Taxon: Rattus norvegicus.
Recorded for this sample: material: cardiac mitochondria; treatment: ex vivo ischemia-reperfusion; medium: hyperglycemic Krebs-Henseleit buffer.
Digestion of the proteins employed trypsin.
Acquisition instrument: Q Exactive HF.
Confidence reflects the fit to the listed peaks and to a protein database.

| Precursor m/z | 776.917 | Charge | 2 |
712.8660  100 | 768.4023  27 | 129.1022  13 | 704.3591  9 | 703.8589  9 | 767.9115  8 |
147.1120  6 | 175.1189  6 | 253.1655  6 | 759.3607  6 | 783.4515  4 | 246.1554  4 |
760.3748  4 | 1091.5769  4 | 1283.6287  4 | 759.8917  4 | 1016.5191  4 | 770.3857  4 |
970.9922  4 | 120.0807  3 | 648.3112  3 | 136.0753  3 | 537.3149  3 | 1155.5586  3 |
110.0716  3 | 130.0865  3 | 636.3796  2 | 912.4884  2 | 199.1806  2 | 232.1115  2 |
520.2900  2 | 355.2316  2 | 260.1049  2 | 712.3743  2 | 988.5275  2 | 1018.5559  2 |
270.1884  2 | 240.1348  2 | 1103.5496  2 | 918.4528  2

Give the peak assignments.
768.4023 is precursor-17^2, 129.1022 is y1-18, 704.3591 is b11^2 iso1, 703.8589 is b11^2, 767.9115 is precursor-18^2, 147.1120 is y1, 253.1655 is b2-17, 783.4515 is y6, 1283.6287 is y10, 1016.5191 is b8, 770.3857 is b6, 120.0807 is immonium F, 537.3149 is y4, 130.0865 is y1-17, 636.3796 is y5, 912.4884 is y7, 520.2900 is y4-17, 270.1884 is b2, 1103.5496 is b9

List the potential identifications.
LRENQEFVSFRK (almost certain)

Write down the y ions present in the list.
y1, y4, y5, y6, y7 and y10.

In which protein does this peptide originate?
Glioblastoma amplified sequence (Nipsnap2, Q5RK08), residues 139 to 150; the same sequence is also encoded elsewhere (other genes: 1).